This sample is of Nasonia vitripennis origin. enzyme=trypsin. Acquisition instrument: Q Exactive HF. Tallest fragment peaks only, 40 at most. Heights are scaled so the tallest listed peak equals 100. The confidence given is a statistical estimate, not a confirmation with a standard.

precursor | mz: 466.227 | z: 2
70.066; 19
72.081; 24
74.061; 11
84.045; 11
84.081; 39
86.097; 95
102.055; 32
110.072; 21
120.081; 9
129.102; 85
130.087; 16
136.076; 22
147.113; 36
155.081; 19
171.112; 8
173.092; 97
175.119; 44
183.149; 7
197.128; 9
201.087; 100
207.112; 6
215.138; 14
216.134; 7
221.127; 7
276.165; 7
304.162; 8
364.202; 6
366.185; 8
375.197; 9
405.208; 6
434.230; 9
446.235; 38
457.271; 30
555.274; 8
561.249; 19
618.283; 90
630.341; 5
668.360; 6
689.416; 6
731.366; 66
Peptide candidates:
- AELGDAAER (prob. 0.99)
Molecular formula: C37H62N12O16
Share of listed intensity explained: 57%
Backbone bonds with an ion: 6 of 8
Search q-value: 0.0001
Order taken from the database: A1-E2, G4-D5
Peak assignments:
y1: 175.12
y2: 304.16
y3: 375.20
y4: 446.24
y6: 618.28
y7: 731.37
y7²⁺: 366.19
b2: 201.09
a2: 173.09
int LG: 171.11
Imm-E-H2O: 84.05
Imm-L/I: 86.10
Imm-E: 102.06